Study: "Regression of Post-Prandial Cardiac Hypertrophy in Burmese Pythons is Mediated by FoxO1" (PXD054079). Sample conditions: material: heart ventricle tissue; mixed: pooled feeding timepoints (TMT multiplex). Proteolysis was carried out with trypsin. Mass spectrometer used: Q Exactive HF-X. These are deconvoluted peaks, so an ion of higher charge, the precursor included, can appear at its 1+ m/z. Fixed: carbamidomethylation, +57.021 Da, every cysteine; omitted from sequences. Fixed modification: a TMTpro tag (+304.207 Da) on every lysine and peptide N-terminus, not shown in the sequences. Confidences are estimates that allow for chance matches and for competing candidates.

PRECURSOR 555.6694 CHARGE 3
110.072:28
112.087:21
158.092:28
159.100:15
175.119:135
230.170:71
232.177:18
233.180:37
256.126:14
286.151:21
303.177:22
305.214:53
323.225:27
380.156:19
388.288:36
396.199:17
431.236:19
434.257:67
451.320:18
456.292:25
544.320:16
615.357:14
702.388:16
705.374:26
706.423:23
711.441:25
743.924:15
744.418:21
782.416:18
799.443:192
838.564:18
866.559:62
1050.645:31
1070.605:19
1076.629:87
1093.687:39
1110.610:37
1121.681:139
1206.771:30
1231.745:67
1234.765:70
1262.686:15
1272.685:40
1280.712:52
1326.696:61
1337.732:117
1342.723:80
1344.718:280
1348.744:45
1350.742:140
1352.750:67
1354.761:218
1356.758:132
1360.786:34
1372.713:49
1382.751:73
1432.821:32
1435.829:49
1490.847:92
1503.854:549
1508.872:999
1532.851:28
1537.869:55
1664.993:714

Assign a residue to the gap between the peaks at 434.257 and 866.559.
The separation is 432.302, consistent with lysine (K) with a TMTpro tag at residue mass 432.302.

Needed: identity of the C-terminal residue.
The residue is arginine (R).

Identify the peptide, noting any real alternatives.
EKPSAIQQR
Assignment confidence: confident, 99%

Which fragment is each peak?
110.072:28 ?
112.087:21 imm. R-NH3
158.092:28 y1-NH3
159.100:15 ?
175.119:135 y1
230.170:71 ?
232.177:18 ?
233.180:37 ?
256.126:14 ?
286.151:21 y2-NH3
303.177:22 y2
305.214:53 tag ion
323.225:27 ?
380.156:19 ?
388.288:36 ?
396.199:17 ?
431.236:19 y3
434.257:67 b1
451.320:18 ?
456.292:25 ?
544.320:16 y4
615.357:14 y5
702.388:16 y6
705.374:26 ?
706.423:23 ?
711.441:25 ?
743.924:15 ?
744.418:21 ?
782.416:18 y7-NH3
799.443:192 y7
838.564:18 a2
866.559:62 b2
1050.645:31 b4
1070.605:19 ?
1076.629:87 ?
1093.687:39 a5
1110.610:37 ?
1121.681:139 b5
1206.771:30 a6
1231.745:67 y8
1234.765:70 b6
1262.686:15 ?
1272.685:40 ?
1280.712:52 ?
1326.696:61 ?
1337.732:117 ?
1342.723:80 ?
1344.718:280 ?
1348.744:45 ?
1350.742:140 ?
1352.750:67 ?
1354.761:218 ?
1356.758:132 ?
1360.786:34 ?
1372.713:49 ?
1382.751:73 ?
1432.821:32 ?
1435.829:49 ?
1490.847:92 ?
1503.854:549 ?
1508.872:999 ?
1532.851:28 ?
1537.869:55 ?
1664.993:714 p

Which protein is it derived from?
RNA helicase (EIF4A3, A0A9F2QZJ6), residues 58 to 66; number of other genes with the same peptide: 2.